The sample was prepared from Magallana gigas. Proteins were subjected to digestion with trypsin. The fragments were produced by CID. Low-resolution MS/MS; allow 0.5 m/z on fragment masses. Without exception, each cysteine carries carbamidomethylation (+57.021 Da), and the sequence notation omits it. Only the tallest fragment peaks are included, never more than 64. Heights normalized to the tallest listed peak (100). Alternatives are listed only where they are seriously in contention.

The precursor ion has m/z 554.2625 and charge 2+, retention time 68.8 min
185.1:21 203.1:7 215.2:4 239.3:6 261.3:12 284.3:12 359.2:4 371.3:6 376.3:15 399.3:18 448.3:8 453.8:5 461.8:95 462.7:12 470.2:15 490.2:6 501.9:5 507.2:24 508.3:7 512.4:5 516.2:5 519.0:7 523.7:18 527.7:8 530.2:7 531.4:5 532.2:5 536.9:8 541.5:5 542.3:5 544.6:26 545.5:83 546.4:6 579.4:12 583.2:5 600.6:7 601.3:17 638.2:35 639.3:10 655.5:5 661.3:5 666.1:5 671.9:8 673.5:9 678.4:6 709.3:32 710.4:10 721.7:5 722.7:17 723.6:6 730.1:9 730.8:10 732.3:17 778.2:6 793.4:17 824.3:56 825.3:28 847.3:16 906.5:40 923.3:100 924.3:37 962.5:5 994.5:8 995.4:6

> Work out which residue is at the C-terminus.
Residue: lysine (K).

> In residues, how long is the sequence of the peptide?
Length: 10 residues.

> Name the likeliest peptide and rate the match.
LAVDAMMDNK [99%]

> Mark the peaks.
y(2) (261.3) | y(3) (376.3) | y(4) (507.2) | y(5) (638.2) | y(6) (709.3) | y(7) (824.3) | y(8) (923.3) | y(9) (994.5) | b(2) (185.1) | b(3) (284.3) | b(4) (399.3) | b(5) (470.2) | b(6) (601.3) | b(7) (732.3) | b(8) (847.3) | y(3)-NH3 (359.2) | y(4)-NH3 (490.2) | b(6)-H2O (583.2) | a(4) (371.3) | parent-H2O++ (545.5) | y(4) M+1 (508.3) | y(5) M+1 (639.3) | y(6) M+1 (710.4) | y(7) M+1 (825.3) | y(8) M+1 (924.3) | y(9) M+1 (995.4)

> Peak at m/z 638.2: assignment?
It is y(5) at m/z 638.2: the last 5 residues (MMDNK), charge 1+.

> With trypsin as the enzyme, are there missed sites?
Zero.